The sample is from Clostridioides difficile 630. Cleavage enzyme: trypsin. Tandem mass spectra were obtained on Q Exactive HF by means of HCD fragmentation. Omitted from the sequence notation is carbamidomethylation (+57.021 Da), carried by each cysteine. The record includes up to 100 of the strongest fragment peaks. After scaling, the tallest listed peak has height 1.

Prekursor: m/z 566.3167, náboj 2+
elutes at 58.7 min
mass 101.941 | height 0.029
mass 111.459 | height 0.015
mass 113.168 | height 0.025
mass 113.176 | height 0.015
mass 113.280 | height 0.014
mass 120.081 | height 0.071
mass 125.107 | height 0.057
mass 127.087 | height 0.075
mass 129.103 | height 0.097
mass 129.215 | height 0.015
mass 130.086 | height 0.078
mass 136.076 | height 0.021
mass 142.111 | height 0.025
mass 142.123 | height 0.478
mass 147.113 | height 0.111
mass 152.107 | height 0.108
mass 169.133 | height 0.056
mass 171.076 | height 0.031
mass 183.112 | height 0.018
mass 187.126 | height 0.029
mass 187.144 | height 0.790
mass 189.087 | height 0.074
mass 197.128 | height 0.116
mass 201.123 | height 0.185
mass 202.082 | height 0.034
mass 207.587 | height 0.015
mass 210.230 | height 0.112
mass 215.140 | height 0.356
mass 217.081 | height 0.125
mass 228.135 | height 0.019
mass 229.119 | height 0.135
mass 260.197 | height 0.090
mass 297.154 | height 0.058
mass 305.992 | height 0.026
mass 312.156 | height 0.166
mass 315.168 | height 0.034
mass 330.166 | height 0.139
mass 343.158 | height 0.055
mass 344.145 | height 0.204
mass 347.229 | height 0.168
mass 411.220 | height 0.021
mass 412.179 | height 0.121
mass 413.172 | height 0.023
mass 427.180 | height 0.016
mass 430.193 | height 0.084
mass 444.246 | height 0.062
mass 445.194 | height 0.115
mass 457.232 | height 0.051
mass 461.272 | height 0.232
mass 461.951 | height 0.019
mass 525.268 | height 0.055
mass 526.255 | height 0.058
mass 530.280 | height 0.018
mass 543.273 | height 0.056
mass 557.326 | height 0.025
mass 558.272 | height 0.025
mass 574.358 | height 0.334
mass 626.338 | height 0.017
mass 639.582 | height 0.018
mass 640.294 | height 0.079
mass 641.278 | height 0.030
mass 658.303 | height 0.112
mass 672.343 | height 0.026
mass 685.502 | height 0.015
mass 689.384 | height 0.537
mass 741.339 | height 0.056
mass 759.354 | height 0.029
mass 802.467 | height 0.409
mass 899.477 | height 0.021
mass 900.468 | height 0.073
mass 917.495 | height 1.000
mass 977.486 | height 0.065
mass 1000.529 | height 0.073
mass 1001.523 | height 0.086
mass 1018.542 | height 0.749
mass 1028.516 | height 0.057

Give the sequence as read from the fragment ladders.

The precursor at m/z 566.3167, charge 2+, has a neutral mass of 1130.619 Da.

We read the y series from the C-terminus, starting from water plus a proton (19.018):
y1 147.113: +128.095 = K
y2 260.197: +113.084 = L/I
y3 347.229: +87.032 = S
y4 461.272: +114.043 = N
y5 574.358: +113.086 = L/I
y6 689.384: +115.026 = D
y7 802.467: +113.083 = L/I
y8 917.495: +115.028 = D
y9 1018.542: +101.047 = T
From the final y ion to the full peptide (MH+): 113.08 = L/I

b series, read from the N-terminus, beginning at a proton (1.007):
b2 215.140: +214.133 = a gap (could be L/I + T, in either order)
b3 330.166: +115.026 = D
b5 558.272: +228.106 = a gap (could be D + L/I, or E + V, or M + P, in either order)

ITDIDLNSIK is the matched peptide, and its calculated mass is 1130.618 Da. The masses do not tell L from I, so that choice is not read from the ladders.

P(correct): 0.99
Identified fragments: 917.495 (y8), 187.144 (a2), 1018.542 (y9), 689.384 (y6), 802.467 (y7), 215.140 (b2), 574.358 (y5), 461.272 (y4), 344.145 (int. DID), 201.123 (int. SI), 347.229 (y3), 312.156 (b3-H2O), 330.166 (b3), 229.119 (int. DI), 217.081 (int. TD), 197.128 (b2-H2O), 445.194 (int. TDID), 147.113 (y1), 129.103 (y1-H2O), 260.197 (y2), 1001.523 (y9-NH3), 430.193 (int. DLNS), 130.086 (y1-NH3), 189.087 (int. TD-CO), 900.468 (y8-NH3), 1000.529 (y9-H2O), 444.246 (y4-NH3), 297.154 (int. LNS-H2O), 457.232 (int. DIDL), 315.168 (int. LNS), 202.082 (int. NS), 557.326 (y5-NH3), 558.272 (b5), 899.477 (y8-H2O), 228.135 (int. LN), 183.112 (int. SI-H2O), 530.280 (a5)